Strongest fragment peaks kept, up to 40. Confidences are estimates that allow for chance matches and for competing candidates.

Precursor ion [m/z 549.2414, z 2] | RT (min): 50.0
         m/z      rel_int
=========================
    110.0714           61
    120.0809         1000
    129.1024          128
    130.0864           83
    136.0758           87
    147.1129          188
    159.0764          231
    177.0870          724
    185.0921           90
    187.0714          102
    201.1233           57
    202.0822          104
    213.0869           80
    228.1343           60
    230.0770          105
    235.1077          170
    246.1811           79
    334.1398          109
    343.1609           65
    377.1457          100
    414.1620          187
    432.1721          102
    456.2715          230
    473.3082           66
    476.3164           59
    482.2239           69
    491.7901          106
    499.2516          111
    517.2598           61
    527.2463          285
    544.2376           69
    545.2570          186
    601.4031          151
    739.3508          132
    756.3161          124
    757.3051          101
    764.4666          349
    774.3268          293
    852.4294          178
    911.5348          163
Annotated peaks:
- y2, 177.0870
- b4, 432.1721
- b5, 545.2570
- b7, 774.3268
- y2-18, 159.0764
- b2-18, 213.0869
- b4-18, 414.1620
- b5-18, 527.2463
- b7-18, 756.3161
- b7-17, 757.3051
- a5, 517.2598
- SN internal, 202.0822
- NI internal, 228.1343
- ND internal, 230.0770
- FS internal, 235.1077
- IND internal, 343.1609
- NDF internal, 377.1457
- F immonium, 120.0809
Leading candidate: ETSNINDFSA - 90%
Formula: C45H68N12O20
Theoretical neutral mass: 1096.4673 Da
Share of listed intensity explained: 60%
Cleavages seen: 4 of 9
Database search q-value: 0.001
Source protein: Glutamine synthetase (GLUL, P15104)
Protein positions: 305-314
Residues the ladder does not order: E1-N4, N6-D7, S9-A10

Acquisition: Taxonomy: Homo sapiens. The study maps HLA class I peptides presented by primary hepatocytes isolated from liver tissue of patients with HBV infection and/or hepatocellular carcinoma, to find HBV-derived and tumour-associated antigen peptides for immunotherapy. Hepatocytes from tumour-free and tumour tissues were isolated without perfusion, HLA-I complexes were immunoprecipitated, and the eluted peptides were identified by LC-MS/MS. The peptides were not produced by a protease digestion step. The fragmentation method was HCD, and the measurements were made on Orbitrap Fusion Lumos.